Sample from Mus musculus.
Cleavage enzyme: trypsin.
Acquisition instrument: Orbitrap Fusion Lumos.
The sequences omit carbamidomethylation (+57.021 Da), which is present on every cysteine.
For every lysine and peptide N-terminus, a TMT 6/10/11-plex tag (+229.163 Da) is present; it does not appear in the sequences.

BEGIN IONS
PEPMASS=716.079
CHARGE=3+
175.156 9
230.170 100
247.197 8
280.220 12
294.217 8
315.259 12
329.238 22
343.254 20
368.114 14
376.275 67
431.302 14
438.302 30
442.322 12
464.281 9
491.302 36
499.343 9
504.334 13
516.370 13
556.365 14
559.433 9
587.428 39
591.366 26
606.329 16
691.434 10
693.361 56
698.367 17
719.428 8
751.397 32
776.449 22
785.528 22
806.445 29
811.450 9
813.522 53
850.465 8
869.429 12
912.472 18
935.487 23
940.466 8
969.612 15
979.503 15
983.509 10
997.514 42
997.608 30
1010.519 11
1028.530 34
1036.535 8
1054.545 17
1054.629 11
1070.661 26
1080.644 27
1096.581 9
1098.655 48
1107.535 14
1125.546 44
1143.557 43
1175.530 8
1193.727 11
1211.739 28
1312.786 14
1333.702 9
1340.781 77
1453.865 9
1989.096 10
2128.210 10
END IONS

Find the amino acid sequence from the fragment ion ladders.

The precursor, m/z 716.079 with charge state 3+, has neutral mass 2145.215 Da.

y series, read from the C-terminus, beginning at water plus a proton (19.018):
y1 376.275: +357.257 = K(+229.16)
y2 491.302: +115.027 = D
y3 606.329: +115.027 = D
y4 693.361: +87.032 = S
y5 806.445: +113.084 = L/I
y6 935.487: +129.042 = E
y? 1333.702: +398.215 = residues left unassigned
Step from the final y ion to the whole peptide (MH+): 812.52 = residues left unassigned

Take a proton (1.007) as the start and read the b series from the N-terminus:
b1 587.428: +586.421 = K(+229.16) with the terminal +229.16
b3 813.522: +226.094 = possibly E + P
b5 997.608: +184.086 = possibly P + S
b6 1098.655: +101.047 = T
b7 1211.739: +113.084 = L/I
b8 1340.781: +129.042 = E
b9 1453.865: +113.084 = L/I

These singly charged ions give only part of the sequence: K<226.094><184.086>TLELSDDK. Mass does not tell L from I, so L stands for either.

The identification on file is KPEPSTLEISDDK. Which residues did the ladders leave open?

226.094: PE, 226.095 by calculation
184.086: PS, 184.085 by calculation
Total: 2145.214 Da calculated, 2145.215 Da from the precursor.

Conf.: 99%
Assigned peaks:
y(1)	376.275
y(2)	491.302
y(3)	606.329
y(4)	693.361
y(5)	806.445
y(6)	935.487
y(10)	1333.702
b(1)	587.428
b(1)++	294.217
b(3)	813.522
b(5)	997.608
b(6)	1098.655
b(7)	1211.739
b(8)	1340.781
b(9)	1453.865
b(6)-H2O	1080.644
b(7)-H2O	1193.727
a(1)	559.433
a(3)	785.528
a(5)	969.612
a(6)	1070.661
a(8)	1312.786
tag ion	230.170